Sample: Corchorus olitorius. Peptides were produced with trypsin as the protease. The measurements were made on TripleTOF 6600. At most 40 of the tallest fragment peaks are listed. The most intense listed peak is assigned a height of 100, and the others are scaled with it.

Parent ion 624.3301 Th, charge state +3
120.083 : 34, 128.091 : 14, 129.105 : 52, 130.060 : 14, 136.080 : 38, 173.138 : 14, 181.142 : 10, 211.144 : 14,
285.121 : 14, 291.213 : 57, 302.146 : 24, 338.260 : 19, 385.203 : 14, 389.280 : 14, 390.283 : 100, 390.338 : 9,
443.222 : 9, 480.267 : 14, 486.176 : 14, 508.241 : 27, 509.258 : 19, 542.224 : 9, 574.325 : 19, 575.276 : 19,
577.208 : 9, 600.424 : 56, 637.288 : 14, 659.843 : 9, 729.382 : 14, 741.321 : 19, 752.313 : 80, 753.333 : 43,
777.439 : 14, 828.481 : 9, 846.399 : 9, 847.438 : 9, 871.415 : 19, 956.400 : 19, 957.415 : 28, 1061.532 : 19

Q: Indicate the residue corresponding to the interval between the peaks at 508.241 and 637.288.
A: It works out to 129.047, which fits glutamate (E) (residue mass 129.043).

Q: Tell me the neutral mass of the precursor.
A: Computed: 1869.968 Da. Method: (m/z − 1.00728) × 3.

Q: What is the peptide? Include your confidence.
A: [iTRAQ4plex]-SFEEDFGVTDPIVK[iTRAQ4plex]
Chance of being right: 0.99

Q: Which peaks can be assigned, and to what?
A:
m/z 120.08: immonium F
m/z 211.14: internal-PI
m/z 291.21: y1
m/z 390.28: y2
m/z 508.24: b3
m/z 600.42: y4
m/z 637.29: b4
m/z 752.31: b5
m/z 956.40: b7

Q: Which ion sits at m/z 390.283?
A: What appears at m/z 390.283 is y2, namely the last 2 residues (VK), charge 1+.

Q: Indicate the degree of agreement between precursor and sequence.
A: Since the calculated m/z is 624.3274, the error works out to +4.3 ppm.

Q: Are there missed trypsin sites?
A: No missed sites.

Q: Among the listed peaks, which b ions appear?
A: b3, b4, b5 and b7.